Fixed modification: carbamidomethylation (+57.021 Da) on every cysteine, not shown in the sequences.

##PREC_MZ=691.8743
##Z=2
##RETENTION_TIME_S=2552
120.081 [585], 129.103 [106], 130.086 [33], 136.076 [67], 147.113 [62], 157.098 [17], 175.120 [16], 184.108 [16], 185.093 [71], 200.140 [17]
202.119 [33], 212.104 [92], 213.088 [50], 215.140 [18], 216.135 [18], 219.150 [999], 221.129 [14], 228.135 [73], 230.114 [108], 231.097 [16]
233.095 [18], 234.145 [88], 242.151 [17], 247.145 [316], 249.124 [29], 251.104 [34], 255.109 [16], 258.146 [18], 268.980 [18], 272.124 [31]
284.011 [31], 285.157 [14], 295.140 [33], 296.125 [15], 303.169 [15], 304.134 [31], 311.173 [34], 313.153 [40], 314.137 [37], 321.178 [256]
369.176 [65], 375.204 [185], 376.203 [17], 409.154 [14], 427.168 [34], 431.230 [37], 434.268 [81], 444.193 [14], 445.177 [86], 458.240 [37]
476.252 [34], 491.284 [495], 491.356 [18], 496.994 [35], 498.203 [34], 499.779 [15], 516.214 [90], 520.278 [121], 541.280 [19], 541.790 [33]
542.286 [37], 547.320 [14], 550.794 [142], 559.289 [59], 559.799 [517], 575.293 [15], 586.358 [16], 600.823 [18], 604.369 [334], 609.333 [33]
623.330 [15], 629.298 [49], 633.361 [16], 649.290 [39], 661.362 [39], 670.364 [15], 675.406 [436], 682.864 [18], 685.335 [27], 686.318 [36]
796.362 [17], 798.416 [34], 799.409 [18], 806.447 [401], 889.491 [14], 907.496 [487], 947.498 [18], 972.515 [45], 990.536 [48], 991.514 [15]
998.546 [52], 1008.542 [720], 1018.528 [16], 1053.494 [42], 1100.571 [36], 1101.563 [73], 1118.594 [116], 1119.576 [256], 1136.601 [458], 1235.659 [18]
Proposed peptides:
  FVQTTMALGLSSK [99%]
Theoretical neutral mass: 1381.7275 Da
Precursor error: +4.7 ppm
Matched intensity: 78%
Order not shown by the fragments: G9-L10
Marked peaks: 147.113 y1; 234.145 y2; 321.178 y3; 491.284 y5; 604.369 y6; 675.406 y7; 806.447 y8; 907.496 y9; 1008.542 y10; 1136.601 y11; 1235.659 y12; 247.145 b2; 375.204 b3; 476.252 b4; 129.103 y1-H2O; 130.086 y1-NH3; 216.135 y2-H2O; 303.169 y3-H2O; 586.358 y6-H2O; 889.491 y9-H2O; 990.536 y10-H2O; 991.514 y10-NH3; 1118.594 y11-H2O; 1119.576 y11-NH3; 559.799 y11-H2O 2+; 609.333 y12-H2O 2+; 458.240 b4-H2O; 559.289 b5-H2O; 219.150 a2; 682.864 precursor-H2O 2+; 200.140 internal VQ-CO; 202.119 internal QT-CO; 212.104 internal QT-H2O; 228.135 internal VQ; 230.114 internal QT; 233.095 internal TM; 242.151 internal ALG; 258.146 internal GLS; 304.134 internal TMA; 120.081 imm. F

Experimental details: Organism: Homo sapiens. Fragmentation type: HCD.